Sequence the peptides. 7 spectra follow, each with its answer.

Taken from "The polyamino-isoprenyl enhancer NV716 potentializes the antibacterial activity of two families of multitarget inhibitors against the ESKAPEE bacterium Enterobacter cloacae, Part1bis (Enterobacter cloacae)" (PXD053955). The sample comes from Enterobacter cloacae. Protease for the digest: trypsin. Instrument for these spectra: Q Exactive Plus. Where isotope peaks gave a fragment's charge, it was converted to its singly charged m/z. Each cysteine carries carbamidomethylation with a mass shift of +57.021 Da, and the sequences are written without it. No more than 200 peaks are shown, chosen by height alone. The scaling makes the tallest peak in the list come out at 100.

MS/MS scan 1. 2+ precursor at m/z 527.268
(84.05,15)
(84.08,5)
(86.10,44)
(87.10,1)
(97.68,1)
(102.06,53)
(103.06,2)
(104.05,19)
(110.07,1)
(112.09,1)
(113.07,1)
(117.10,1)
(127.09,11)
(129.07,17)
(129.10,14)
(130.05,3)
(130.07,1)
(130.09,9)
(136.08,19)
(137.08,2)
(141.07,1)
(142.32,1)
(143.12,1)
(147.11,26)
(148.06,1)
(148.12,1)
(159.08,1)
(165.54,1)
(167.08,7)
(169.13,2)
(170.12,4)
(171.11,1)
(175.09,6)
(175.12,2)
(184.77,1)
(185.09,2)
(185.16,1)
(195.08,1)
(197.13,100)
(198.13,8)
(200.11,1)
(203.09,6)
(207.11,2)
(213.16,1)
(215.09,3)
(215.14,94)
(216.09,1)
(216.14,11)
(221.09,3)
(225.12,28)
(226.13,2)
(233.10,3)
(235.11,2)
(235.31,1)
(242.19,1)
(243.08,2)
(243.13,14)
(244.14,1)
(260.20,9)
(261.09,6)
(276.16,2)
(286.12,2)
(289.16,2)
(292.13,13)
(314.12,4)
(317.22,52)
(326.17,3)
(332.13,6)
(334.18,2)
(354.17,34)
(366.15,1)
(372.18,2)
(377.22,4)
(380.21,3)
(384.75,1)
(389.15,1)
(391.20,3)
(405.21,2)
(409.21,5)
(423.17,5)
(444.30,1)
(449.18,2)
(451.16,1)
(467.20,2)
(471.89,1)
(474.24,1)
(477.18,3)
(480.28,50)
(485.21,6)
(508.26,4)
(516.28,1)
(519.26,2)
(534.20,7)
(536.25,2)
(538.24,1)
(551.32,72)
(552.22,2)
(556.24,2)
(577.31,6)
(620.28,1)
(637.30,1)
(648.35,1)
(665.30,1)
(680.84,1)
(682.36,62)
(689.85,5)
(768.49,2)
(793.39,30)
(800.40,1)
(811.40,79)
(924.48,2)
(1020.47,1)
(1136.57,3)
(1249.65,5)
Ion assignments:
147.11,y1
260.20,y2
317.22,y3
480.28,y4
551.32,y5
276.16,y5(2+)
682.36,y6
811.40,y7
924.48,y8
243.13,b2
372.18,b3
129.10,y1-18
130.09,y1-17
242.19,y2-18
793.39,y7-18
225.12,b2-18
354.17,b3-18
485.21,b4-18
556.24,b5-18
102.06,a1
215.14,a2
143.12,int GL-28
171.11,int GL
175.09,int MA-28
203.09,int MA
207.11,int AY-28
221.09,int YG
233.10,int EM-28
235.11,int AY
243.08,int EM-18
261.09,int EM
292.13,int AYG
314.12,int EMA-18
332.13,int EMA
334.18,int YGL
366.15,int MAY
405.21,int AYGL
423.17,int MAYG
84.05,Imm-E-18
84.08,Imm-K-17
86.10,Imm-L/I
104.05,Imm-M
136.08,Imm-Y
87.10,Imm-L/I isotope
103.06,a1 isotope
137.08,Imm-Y isotope
148.12,y1 isotope
216.14,a2 isotope
226.13,b2-18 isotope
244.14,b2 isotope
Possible identities:
* EIEMAYGLK	99%
Calculated monoisotopic mass: 1052.5212 Da | Backbone bonds with an ion: 8 of 8 | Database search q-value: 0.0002 | Stretches of unproven order: none

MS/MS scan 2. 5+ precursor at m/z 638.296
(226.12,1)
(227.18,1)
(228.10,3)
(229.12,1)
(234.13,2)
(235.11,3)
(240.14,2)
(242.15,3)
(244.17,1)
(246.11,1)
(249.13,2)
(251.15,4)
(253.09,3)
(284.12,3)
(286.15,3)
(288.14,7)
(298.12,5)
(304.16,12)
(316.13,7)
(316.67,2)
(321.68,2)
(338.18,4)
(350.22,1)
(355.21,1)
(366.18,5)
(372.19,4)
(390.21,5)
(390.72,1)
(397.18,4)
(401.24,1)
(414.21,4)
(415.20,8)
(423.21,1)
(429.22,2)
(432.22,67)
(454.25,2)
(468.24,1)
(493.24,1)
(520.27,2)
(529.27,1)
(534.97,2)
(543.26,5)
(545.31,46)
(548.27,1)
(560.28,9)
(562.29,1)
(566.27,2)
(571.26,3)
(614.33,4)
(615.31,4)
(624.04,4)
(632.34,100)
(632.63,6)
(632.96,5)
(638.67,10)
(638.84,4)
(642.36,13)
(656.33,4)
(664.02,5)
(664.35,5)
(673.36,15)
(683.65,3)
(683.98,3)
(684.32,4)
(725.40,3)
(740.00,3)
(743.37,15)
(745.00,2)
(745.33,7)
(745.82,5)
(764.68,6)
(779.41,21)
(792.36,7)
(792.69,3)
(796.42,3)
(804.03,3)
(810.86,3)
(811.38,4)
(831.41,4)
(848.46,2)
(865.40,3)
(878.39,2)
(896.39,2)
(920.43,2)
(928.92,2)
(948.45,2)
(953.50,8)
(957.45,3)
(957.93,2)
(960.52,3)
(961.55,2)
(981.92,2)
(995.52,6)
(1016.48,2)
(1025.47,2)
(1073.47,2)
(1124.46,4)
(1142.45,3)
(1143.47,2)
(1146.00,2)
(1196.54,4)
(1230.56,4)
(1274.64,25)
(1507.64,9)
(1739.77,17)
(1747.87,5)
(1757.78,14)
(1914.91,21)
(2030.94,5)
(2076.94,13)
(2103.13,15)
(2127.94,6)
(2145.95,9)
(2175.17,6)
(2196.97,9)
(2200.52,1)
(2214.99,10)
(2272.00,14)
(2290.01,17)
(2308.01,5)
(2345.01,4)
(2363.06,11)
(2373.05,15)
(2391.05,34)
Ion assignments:
304.16,y2
432.22,y3
545.31,y4
632.34,y5
316.67,y5(2+)
779.41,y6
390.21,y6(2+)
920.43,y24(3+)
316.13,b2
429.22,b3
566.27,b4
896.39,b7
1142.45,b9
1507.64,b12
810.86,b13(2+)
1757.78,b14
928.92,b15(2+)
957.45,b16(2+)
2076.94,b17
2308.01,b20
286.15,y2-18
414.21,y3-18
415.20,y3-17
614.33,y5-18
615.31,y5-17
1914.91,y17-18
298.12,b2-18
548.27,b4-18
878.39,b7-18
1124.46,b9-18
1739.77,b14-18
948.45,b16-18(2+)
2145.95,b18-18
1073.47,b18-18(2+)
2290.01,b20-18
1146.00,b20-17(2+)
2391.05,b21-18
1196.54,b21-17(2+)
288.14,a2
228.10,int SGT-18
229.12,int DL
235.11,int FS
242.15,int LQ
246.11,int SGT
249.13,int TF
251.15,int LH
253.09,int HD
350.22,int IHV
366.18,int LHD
Possible identities:
* EWLHDSQMDLHDIHVGYSSGTFSLQER	99%
Calculated monoisotopic mass: 3186.4465 Da | Backbone bonds with an ion: 17 of 26 | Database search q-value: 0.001 | Stretches of unproven order: E1-W2, D5-Q7, M8-D9, L10-D12, S18-G20, E26-R27

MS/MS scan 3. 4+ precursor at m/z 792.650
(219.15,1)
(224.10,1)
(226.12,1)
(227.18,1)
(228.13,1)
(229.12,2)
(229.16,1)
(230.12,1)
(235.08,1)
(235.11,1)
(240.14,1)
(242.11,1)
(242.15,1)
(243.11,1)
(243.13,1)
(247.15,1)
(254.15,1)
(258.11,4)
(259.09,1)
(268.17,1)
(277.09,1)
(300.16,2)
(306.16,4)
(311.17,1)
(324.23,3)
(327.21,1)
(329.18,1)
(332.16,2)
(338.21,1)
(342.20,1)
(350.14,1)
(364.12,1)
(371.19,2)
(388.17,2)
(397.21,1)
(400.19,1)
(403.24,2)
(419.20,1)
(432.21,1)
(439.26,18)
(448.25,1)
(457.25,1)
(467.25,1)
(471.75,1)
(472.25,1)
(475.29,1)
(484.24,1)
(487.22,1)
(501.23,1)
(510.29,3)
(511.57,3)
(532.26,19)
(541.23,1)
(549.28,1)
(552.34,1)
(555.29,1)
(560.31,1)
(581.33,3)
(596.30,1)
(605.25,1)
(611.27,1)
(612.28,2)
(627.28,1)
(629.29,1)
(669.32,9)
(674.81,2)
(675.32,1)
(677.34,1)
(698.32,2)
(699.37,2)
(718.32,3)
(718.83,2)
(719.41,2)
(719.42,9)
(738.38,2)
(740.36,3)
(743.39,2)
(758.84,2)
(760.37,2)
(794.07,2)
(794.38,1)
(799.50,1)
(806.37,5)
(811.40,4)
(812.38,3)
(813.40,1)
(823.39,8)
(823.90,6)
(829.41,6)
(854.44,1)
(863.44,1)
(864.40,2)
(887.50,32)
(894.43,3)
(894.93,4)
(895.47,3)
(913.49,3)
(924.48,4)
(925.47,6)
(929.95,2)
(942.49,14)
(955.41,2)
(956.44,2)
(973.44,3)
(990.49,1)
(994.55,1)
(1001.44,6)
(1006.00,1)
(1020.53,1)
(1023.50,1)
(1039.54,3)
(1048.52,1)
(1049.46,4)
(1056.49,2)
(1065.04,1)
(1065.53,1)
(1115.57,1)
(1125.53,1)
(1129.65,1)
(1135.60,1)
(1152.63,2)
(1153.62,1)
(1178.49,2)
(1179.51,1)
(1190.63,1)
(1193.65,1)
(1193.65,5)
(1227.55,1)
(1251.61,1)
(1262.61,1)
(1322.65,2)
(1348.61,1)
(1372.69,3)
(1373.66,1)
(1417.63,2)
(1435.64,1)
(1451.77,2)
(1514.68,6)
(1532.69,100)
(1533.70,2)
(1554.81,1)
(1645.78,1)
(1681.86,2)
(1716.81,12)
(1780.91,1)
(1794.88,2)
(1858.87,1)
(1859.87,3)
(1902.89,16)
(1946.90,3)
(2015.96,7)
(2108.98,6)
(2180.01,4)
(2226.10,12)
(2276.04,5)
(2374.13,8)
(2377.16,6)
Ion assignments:
306.16,y2
532.26,y4
669.32,y5
806.37,y6
1049.46,y8
1178.49,y9
1348.61,y11
674.81,y11(2+)
1435.64,y12
718.32,y12(2+)
1532.69,y13
511.57,y13(3+)
1645.78,y14
823.39,y14(2+)
1716.81,y15
894.43,y16(2+)
1902.89,y17
2015.96,y18
1065.04,y19(2+)
2226.10,y20
501.23,b5
629.29,b7
829.41,b9
942.49,b10
1039.54,b11
1152.63,b12
1451.77,b15
1417.63,y12-18
1514.68,y13-18
254.15,b3-18
541.23,b6-17
611.27,b7-18
698.32,b8-18
811.40,b9-18
812.38,b9-17
924.48,b10-18
925.47,b10-17
1135.60,b12-17
224.10,int PSG-18
227.18,int LL
229.12,int LD
242.11,int PSG
243.13,int IE
258.11,int DAA
300.16,int LDA
324.23,int LLP
329.18,int GASL
342.20,int LLD
371.19,int LDAA
439.26,int PLLD
510.29,int PLLDA
581.33,int PLLDAA
675.32,y11(2+) isotope
894.93,y16(2+) isotope
1533.70,y13 isotope
Possible identities:
* ALSDNGASLLPLLDAALPSGIENEHHPEMR	99%
Calculated monoisotopic mass: 3166.5717 Da | Backbone bonds with an ion: 19 of 29 | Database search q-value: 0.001 | Stretches of unproven order: A1-N5, G6-A7, S8-L9, G20-I21, N23-E24, P27-E28, M29-R30

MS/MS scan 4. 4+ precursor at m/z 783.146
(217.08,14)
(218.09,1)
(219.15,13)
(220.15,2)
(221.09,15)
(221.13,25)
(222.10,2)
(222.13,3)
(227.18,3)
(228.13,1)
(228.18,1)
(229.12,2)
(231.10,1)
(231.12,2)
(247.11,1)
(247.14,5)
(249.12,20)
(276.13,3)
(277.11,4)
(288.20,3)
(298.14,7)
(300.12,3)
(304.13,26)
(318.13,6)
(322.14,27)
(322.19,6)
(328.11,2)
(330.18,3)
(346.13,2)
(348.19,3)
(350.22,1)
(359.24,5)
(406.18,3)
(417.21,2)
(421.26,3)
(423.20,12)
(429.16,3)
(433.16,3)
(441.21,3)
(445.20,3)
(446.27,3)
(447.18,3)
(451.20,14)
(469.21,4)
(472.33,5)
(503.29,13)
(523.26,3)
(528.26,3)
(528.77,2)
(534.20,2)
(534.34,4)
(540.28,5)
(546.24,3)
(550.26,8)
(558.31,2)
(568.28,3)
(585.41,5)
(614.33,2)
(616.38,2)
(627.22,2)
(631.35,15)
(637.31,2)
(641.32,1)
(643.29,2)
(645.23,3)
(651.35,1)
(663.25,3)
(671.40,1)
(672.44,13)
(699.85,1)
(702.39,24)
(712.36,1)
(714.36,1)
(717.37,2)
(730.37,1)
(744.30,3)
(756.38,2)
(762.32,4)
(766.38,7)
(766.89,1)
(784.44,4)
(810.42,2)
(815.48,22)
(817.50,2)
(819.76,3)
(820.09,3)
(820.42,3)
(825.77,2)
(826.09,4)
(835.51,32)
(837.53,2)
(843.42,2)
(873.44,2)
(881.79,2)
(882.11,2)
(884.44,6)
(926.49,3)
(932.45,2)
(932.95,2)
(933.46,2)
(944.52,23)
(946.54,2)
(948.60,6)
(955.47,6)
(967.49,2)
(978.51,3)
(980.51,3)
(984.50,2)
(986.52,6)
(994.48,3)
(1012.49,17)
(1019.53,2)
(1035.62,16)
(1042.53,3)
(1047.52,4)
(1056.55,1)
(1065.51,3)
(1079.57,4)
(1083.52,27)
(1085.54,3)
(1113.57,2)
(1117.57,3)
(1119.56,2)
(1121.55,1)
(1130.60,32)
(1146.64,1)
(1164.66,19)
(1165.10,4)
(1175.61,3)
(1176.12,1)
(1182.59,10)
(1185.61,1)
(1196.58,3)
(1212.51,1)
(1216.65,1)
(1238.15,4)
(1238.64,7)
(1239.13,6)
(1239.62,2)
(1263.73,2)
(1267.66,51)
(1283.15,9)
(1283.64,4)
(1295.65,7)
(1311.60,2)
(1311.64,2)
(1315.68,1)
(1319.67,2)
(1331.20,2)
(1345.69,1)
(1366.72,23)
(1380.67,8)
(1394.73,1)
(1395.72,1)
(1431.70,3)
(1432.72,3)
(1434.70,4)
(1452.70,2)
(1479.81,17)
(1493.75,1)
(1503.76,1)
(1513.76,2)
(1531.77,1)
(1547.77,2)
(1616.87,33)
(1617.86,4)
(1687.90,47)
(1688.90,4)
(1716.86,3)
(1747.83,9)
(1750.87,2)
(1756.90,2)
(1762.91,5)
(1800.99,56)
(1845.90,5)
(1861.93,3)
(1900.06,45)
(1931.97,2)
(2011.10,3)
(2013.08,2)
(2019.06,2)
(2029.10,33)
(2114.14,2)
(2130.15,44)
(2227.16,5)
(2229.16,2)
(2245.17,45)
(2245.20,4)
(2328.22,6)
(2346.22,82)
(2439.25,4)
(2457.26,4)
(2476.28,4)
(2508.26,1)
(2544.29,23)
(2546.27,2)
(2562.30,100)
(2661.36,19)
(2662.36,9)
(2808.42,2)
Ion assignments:
288.20,y2
446.27,y4
503.29,y5
631.35,y6
702.39,y7
815.48,y8
944.52,y9
1130.60,y10
1267.66,y11
1366.72,y12
1479.81,y13
1616.87,y14
1687.90,y15
1800.99,y16
1900.06,y17
2029.10,y18
2130.15,y19
2245.17,y20
2346.22,y21
825.77,y22(3+)
2562.30,y23
2661.36,y24
1331.20,y24(2+)
2808.42,y25
221.09,b2
322.14,b3
469.21,b4
568.28,b5
614.33,y6-17
1113.57,y10-17
2011.10,y18-18
2227.16,y20-18
2328.22,y21-18
1165.10,y21-17(2+)
2457.26,y22-18
2544.29,y23-18
304.13,b3-18
451.20,b4-18
550.26,b5-18
1212.51,b11-18
441.21,a4
540.28,a5
217.08,int SE
219.15,int FV-28
221.13,int TF-28
229.12,int EV
231.10,int ET
247.14,int FV
249.12,int TF
300.12,int SET-18
318.13,int SET
322.19,int IAH
328.11,int ETD-18
330.18,int TFV-18
346.13,int ETD
348.19,int TFV
350.22,int HLV
421.26,int VIAH
433.16,int SETD
447.18,int ETDT
218.09,int SE isotope
220.15,int FV-28 isotope
222.10,b2 isotope
222.13,int TF-28 isotope
1617.86,y14 isotope
1688.90,y15 isotope
2662.36,y24 isotope
Possible identities:
* GYTFVSETDTEVIAHLVHWELAQGGTLR	99%
Calculated monoisotopic mass: 3128.5567 Da | Backbone bonds with an ion: 24 of 27 | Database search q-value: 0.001 | Stretches of unproven order: G1-Y2, G25-T26, L27-R28

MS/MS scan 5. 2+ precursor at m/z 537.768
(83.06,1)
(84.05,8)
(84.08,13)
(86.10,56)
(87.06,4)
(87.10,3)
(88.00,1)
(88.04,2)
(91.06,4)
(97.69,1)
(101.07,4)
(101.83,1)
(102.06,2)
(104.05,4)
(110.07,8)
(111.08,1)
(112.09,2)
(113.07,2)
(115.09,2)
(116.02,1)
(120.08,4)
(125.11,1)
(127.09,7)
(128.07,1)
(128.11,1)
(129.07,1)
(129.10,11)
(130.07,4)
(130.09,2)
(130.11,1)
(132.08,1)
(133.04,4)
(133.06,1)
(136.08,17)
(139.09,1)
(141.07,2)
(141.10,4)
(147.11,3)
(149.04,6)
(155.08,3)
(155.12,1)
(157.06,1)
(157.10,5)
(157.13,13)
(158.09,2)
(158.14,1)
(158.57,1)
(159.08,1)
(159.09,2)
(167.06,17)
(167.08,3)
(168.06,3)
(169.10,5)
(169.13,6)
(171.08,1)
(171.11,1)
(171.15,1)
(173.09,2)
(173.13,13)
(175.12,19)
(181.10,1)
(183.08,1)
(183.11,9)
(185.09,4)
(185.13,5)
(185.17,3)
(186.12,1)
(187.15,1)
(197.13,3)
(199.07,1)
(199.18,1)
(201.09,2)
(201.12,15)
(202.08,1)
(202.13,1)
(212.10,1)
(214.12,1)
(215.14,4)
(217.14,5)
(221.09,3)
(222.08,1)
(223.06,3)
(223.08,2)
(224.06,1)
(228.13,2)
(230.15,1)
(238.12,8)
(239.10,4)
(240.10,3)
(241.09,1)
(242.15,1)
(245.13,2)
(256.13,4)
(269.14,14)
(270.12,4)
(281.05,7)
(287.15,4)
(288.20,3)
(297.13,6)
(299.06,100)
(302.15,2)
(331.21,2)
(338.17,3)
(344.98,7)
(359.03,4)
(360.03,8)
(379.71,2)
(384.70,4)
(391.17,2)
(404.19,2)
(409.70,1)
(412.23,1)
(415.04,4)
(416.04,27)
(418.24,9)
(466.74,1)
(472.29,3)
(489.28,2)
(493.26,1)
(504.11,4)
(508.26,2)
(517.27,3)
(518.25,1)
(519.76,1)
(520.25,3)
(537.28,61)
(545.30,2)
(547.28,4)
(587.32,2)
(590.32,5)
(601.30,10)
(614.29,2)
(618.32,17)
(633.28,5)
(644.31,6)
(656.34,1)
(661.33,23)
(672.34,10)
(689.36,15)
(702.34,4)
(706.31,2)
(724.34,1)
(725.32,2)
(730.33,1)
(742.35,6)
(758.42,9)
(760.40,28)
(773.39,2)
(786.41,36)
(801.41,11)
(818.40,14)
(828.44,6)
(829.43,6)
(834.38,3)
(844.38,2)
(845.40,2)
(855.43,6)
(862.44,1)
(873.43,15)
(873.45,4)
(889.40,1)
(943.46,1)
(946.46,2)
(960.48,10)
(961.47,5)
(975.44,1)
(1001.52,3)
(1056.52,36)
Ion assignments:
175.12,y1
331.21,y3
418.24,y4
547.28,y5
661.33,y6
760.40,y7
946.46,y8
158.09,y1-17
644.31,y6-17
297.13,b2-18
101.07,a1
287.15,a2
84.05,Imm-E-18
87.06,Imm-N
102.06,Imm-E
112.09,Imm-R-17
159.09,Imm-W
Possible identities:
* QWVNESGVR	90%
Calculated monoisotopic mass: 1073.5254 Da | Backbone bonds with an ion: 7 of 8 | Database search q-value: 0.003 | Stretches of unproven order: G7-V8

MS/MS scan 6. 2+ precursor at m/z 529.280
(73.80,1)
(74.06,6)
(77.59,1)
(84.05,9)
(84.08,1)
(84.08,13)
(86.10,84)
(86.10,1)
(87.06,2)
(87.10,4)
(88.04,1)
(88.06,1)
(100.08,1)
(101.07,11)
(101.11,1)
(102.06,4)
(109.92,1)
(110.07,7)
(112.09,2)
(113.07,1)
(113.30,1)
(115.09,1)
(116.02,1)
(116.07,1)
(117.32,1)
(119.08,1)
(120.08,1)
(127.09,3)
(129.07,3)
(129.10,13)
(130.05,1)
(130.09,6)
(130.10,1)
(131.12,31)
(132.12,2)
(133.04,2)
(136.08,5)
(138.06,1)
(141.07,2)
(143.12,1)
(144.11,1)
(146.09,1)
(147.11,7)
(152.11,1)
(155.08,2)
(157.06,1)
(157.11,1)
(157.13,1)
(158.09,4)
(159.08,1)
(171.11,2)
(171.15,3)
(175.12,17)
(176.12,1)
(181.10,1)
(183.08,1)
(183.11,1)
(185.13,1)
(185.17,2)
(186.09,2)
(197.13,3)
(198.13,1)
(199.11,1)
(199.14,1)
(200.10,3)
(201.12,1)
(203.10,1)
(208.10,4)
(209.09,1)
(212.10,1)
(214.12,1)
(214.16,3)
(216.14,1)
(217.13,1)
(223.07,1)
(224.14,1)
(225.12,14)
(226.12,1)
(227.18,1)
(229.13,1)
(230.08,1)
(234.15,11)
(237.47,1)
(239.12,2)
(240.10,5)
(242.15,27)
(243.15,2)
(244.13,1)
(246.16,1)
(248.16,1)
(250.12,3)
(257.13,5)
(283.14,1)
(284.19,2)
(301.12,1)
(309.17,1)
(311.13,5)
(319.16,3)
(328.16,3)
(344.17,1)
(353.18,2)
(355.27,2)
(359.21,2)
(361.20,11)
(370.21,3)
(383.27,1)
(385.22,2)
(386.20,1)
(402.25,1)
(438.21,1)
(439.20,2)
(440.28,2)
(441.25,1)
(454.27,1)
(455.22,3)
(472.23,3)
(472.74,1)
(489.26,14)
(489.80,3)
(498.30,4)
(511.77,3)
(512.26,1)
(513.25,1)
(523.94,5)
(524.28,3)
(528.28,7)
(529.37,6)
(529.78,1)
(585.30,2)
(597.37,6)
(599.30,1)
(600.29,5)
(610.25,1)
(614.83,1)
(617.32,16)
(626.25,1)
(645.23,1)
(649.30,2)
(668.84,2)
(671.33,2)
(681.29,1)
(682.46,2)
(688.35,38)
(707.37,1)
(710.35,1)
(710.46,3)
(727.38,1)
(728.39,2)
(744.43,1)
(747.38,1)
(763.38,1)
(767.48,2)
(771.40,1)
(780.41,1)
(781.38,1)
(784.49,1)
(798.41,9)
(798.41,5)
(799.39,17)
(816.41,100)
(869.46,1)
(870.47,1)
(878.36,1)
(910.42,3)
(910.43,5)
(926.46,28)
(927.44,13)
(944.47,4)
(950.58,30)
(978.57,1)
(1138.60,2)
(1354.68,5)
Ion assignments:
175.12,y1
361.20,y2
489.26,y3
617.32,y4
309.17,y4(2+)
688.35,y5
816.41,y6
944.47,y7
472.74,y7(2+)
242.15,b2
370.21,b3
441.25,b4
157.11,y1-18
158.09,y1-17
344.17,y2-17
472.23,y3-17
600.29,y4-17
671.33,y5-17
799.39,y6-17
927.44,y7-17
224.14,b2-18
225.12,b2-17
353.18,b3-17
214.16,a2
200.10,int QA
257.13,int QQ
328.16,int QQA
84.05,Imm-Q-17
86.10,Imm-L/I
101.07,Imm-Q
112.09,Imm-R-17
87.10,Imm-L/I isotope
176.12,y1 isotope
243.15,b2 isotope
Possible identities:
* LQQAQQWR	99%
Calculated monoisotopic mass: 1056.5465 Da | Backbone bonds with an ion: 7 of 7 | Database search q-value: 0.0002 | Stretches of unproven order: none

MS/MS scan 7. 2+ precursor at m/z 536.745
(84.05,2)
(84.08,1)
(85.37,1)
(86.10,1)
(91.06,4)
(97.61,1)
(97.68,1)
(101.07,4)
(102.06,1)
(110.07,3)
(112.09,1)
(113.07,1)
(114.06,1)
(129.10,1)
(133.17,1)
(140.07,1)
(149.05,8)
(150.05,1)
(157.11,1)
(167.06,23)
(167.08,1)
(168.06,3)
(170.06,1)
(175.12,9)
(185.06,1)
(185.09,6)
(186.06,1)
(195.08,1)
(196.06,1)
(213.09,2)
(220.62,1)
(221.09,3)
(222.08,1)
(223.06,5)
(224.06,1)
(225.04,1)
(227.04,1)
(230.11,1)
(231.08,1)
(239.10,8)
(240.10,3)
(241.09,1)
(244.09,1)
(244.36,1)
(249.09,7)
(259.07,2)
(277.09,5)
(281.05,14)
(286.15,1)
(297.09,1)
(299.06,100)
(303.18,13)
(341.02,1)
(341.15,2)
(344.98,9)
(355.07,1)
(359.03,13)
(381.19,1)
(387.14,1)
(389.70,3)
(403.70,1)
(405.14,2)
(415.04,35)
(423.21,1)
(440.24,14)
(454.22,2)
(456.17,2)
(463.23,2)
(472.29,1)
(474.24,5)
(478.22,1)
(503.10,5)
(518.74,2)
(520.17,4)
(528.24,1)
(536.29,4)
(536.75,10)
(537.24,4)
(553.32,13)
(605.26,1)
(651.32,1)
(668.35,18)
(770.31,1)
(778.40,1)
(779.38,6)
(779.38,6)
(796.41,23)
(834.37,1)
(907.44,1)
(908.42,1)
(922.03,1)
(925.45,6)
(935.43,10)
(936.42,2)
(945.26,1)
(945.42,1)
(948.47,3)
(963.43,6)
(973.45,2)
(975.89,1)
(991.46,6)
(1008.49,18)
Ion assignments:
175.12,y1
303.18,y2
440.24,y3
553.32,y4
668.35,y5
796.41,y6
925.45,y7
463.23,y7(2+)
277.09,b2
405.14,b3
520.17,b4
770.31,b6
157.11,y1-18
286.15,y2-17
423.21,y3-17
651.32,y5-17
778.40,y6-18
779.38,y6-17
389.70,y6-18(2+)
907.44,y7-18
908.42,y7-17
454.22,y7-18(2+)
213.09,b2-64
259.07,b2-18
341.15,b3-64
387.14,b3-18
456.17,b4-64
834.37,b7-64
249.09,a2
528.24,parent-17(2+)
536.75,parent(2+)
84.05,Imm-E-18
86.10,Imm-L/I
101.07,Imm-Q
102.06,Imm-E
110.07,Imm-H
112.09,Imm-R-17
Possible identities:
* M[Oxidation]EQDLHQR	99%
Calculated monoisotopic mass: 1071.4767 Da | Backbone bonds with an ion: 7 of 7 | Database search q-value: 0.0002 | Stretches of unproven order: none